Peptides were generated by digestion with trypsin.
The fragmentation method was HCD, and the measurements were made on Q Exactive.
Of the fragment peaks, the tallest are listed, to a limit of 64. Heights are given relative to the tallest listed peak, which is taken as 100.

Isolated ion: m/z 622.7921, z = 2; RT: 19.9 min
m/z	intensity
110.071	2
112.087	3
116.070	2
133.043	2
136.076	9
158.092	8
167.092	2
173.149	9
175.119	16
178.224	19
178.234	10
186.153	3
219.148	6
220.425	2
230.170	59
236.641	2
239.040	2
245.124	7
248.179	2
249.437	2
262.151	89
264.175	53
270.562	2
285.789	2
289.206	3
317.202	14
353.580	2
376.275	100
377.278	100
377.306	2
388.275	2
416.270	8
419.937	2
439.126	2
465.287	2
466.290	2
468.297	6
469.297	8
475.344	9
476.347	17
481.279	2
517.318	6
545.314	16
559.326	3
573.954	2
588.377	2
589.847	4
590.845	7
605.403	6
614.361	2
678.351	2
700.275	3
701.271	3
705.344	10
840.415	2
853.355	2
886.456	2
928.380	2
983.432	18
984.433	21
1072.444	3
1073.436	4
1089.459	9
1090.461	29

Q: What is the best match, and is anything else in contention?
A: {"[TMT6plex]-SVEC[Carbamidomethyl]YDSR": "confident"}

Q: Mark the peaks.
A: {"y1": 175.119, "y2": 262.151, "y5": 700.275, "y7": 928.380, "b1": 317.202, "b2": 416.270, "b3": 545.314, "b4": 705.344, "b6": 983.432, "y1-NH3": 158.092, "y2-NH3": 245.124, "a1": 289.206, "a2": 388.275, "a3": 517.318, "int C[Carbamidomethyl]YD": 439.126, "imm R-NH3": 112.087, "imm C(cam)": 133.043, "imm Y": 136.076, "intact tag": 230.170, "b6 M+1": 984.433}

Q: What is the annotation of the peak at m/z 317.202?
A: The identity of the m/z 317.202 peak is b1: the first residue (S), charge 1+.

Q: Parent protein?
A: Kelch repeat and BTB domain-containing protein 8 (Kbtbd8, B1H285), residues 384 to 391.

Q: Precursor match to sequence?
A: Theoretical m/z = 622.7926, thus error = -0.8 ppm.